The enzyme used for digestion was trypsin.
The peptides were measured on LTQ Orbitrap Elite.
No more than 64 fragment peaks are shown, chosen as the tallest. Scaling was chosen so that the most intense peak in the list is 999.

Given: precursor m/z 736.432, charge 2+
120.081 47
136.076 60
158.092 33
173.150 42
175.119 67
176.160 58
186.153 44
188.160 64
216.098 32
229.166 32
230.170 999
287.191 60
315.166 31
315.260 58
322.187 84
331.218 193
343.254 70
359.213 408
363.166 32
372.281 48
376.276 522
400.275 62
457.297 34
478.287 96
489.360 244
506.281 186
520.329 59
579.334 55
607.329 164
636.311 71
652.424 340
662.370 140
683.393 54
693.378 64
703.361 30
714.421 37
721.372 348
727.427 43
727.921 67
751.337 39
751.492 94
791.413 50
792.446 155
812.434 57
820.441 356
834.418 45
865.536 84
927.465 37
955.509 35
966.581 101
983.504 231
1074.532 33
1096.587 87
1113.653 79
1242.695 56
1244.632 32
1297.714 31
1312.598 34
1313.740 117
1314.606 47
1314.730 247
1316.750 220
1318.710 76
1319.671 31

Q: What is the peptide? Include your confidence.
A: [TMT6plex]-EFTNVYIK[TMT6plex] (confidence 99%)

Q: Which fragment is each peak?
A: y(1) 376.276, y(2) 489.360, y(3) 652.424, y(4) 751.492, y(5) 865.536, y(6) 966.581, y(7) 1113.653, b(1) 359.213, b(2) 506.281, b(3) 607.329, b(4) 721.372, b(5) 820.441, b(6) 983.504, b(7) 1096.587, b(4)-H2O 703.361, a(1) 331.218, a(2) 478.287, a(3) 579.334, a(4) 693.378, a(5) 792.446, a(6) 955.509, p-H2O++ 727.427, p-NH3++ 727.921, TN internal 216.098, TNV internal 315.166, FTN internal 363.166, immonium F 120.081, immonium Y 136.076, intact tag 230.170

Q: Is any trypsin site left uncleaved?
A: No, none.